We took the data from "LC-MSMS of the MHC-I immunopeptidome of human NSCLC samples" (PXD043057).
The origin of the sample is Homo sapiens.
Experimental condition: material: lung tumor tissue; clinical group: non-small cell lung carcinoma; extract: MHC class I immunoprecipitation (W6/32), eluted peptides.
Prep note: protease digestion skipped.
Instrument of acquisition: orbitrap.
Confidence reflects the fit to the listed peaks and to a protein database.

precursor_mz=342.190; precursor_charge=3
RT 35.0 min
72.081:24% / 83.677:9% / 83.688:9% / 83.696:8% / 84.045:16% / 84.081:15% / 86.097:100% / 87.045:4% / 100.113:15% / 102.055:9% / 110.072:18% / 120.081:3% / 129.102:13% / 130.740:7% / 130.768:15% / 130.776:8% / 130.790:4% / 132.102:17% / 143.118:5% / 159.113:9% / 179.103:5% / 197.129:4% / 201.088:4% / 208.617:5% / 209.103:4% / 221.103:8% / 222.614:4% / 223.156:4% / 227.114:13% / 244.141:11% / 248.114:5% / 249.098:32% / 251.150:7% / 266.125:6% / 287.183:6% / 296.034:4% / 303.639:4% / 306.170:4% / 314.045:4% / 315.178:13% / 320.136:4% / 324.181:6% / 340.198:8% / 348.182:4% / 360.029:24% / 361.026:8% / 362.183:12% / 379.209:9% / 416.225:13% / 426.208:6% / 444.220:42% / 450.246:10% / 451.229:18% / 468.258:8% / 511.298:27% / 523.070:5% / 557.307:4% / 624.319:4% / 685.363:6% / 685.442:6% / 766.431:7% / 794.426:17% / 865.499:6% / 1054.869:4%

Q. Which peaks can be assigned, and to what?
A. 84.05 = Imm-E-18 | 86.10 = Imm-L/I | 102.06 = Imm-E | 110.07 = Imm-H | 222.61 = b4^2 | 227.11 = b2-17 | 244.14 = b2 | 287.18 = a3 | 315.18 = b3 | 340.20 = y3 | 379.21 = int LQH | 416.23 = a4 | 426.21 = b4-18 | 444.22 = b4 | 450.25 = y4-18 | 451.23 = y4-17 | 468.26 = y4 | 557.31 = b5 | 685.36 = b6

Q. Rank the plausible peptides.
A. SRAELQHIA
P(correct): 98%

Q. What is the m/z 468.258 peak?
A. That peak, m/z 468.258, is y4: the last 4 residues (QHIA), charge 1+.

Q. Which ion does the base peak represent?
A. What appears at m/z 86.097 is Imm-L/I, namely the immonium ion of leucine or isoleucine.

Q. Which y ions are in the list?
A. y3 and y4.

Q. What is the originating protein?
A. Collagen alpha-3(VI) chain (COL6A3, P12111), residues 385 to 393.